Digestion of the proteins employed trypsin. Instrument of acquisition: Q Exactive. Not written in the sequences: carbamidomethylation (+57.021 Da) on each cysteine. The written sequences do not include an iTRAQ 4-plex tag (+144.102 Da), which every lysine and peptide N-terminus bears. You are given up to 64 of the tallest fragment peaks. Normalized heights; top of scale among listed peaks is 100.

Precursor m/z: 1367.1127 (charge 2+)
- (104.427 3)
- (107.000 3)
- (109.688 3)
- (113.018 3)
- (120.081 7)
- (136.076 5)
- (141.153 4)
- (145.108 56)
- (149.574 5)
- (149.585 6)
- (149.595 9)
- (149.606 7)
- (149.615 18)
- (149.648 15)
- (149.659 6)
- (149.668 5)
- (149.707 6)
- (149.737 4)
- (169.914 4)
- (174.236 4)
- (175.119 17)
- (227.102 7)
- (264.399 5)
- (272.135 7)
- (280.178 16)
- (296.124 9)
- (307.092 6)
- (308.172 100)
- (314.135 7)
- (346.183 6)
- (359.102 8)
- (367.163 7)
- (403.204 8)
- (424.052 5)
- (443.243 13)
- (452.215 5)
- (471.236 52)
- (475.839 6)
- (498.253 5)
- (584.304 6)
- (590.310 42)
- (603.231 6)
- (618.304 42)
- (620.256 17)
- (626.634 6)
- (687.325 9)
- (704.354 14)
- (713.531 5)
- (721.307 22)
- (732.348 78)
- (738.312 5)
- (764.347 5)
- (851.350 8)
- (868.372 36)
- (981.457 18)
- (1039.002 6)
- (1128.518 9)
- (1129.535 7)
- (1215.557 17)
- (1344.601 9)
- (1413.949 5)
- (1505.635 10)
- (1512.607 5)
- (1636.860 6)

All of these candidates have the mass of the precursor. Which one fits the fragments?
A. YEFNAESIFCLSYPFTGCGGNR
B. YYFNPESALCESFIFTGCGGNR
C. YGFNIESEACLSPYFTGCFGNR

B, sequence YYFNPESALCESFIFTGCGGNR.

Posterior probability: 0.99
Peak annotations: imm(F) (120.081) | imm(Y) (136.076) | intact tag (145.108) | y1 (175.119) | int PE (227.102) | y2-17 (272.135) | a1 (280.178) | int PES-18 (296.124) | b1 (308.172) | int PES (314.135) | y3 (346.183) | y4 (403.204) | a2 (443.243) | b2 (471.236) | int PESAL (498.253) | a3 (590.310) | y6-17 (603.231) | b3 (618.304) | y6 (620.256) | a4 (704.354) | y7 (721.307) | b4 (732.348) | y8-17 (851.350) | y8 (868.372) | y9 (981.457) | y10 (1128.518) | y11 (1215.557) | y12 (1344.601)